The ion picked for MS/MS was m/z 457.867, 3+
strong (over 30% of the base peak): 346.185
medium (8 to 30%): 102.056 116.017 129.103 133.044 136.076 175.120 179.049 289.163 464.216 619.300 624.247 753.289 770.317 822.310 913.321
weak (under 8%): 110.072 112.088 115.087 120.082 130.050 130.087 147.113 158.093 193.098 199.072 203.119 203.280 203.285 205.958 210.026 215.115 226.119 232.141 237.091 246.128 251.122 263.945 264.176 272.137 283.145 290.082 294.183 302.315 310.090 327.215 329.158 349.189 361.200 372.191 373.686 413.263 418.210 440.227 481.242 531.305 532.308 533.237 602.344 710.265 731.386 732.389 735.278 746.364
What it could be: {"KGYDC[+57.0215]EC[+57.0215]LGGGR": 0.99}
Molecular formula: C54H86N18O20S2 | Backbone bonds with an ion: 9 of 11 | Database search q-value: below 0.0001 | Source protein: 14 kDa phosphohistidine phosphatase (PHPT1, Q32PA4) | Protein's organism: Bos taurus
Peak identities: 102.056 E immonium, 112.088 R-NH3 immonium, 133.044 C(cam) immonium, 136.076 Y immonium, 158.093 y_1-NH3+, 175.120 y_1+, 215.115 y_2-NH3+, 232.141 y_2+, 272.137 y_3-NH3+, 289.163 y_3+, 290.082 internal C[+57.0215]E, 329.158 y_4-NH3+, 346.185 y_4+, 349.189 b_3+, 464.216 b_4+, 619.300 y_6+, 624.247 b_5+, 735.278 b_6-H2O+, 753.289 b_6+, 913.321 b_7+

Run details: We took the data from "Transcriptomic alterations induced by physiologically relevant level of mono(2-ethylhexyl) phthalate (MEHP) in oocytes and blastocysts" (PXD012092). The sample under study is from Bos taurus. Sample details: material: in vitro matured oocytes (pool of 200). Cleaved with trypsin. Instrument | Q Exactive.